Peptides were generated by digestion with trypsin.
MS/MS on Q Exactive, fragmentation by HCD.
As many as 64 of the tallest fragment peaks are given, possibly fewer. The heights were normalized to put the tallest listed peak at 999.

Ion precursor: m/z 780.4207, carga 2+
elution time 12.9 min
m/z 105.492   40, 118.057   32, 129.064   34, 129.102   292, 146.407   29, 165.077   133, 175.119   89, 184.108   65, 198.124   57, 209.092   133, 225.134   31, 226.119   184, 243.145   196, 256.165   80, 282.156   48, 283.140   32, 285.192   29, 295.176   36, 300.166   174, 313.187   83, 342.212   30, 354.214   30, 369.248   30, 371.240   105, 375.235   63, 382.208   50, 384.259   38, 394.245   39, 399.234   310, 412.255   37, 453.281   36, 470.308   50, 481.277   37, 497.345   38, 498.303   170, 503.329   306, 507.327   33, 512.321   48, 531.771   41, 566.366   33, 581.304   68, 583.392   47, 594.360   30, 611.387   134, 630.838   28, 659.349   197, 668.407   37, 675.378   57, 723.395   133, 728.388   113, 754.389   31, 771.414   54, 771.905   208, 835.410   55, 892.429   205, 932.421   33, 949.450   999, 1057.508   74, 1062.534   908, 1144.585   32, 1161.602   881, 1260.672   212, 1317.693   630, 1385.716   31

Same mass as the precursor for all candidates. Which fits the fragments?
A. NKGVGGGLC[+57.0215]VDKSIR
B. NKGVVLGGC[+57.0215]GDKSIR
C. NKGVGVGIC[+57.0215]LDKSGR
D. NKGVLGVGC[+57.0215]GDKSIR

The peptide is NKGVVLGGC[+57.0215]GDKSIR (B). b and y ions matched to peaks: 15 for A, 24 for B, 14 for C and 20 for D.

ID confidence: 99%
Marked peaks:
175.12 → y1
375.24 → y3
503.33 → y4
675.38 → y6
835.41 → y7
892.43 → y8
949.45 → y9
1062.53 → y10
531.77 → y10²⁺
1161.60 → y11
581.30 → y11²⁺
1260.67 → y12
630.84 → y12²⁺
1317.69 → y13
659.35 → y13²⁺
723.40 → y14²⁺
243.15 → b2
300.17 → b3
399.23 → b4
498.30 → b5
611.39 → b6
668.41 → b7
1057.51 → b11
1385.72 → b14
932.42 → y9-NH3
1144.59 → y11-NH3
225.13 → b2-H2O
226.12 → b2-NH3
282.16 → b3-H2O
283.14 → b3-NH3
382.21 → b4-NH3
481.28 → b5-NH3
594.36 → b6-NH3
354.21 → b8-H2O²⁺
371.24 → a4
470.31 → a5
583.39 → a6
771.41 → parent-H2O²⁺
771.91 → parent-NH3²⁺
256.17 → GVV internal
285.19 → KGV internal
369.25 → GVVL internal
384.26 → KGVV internal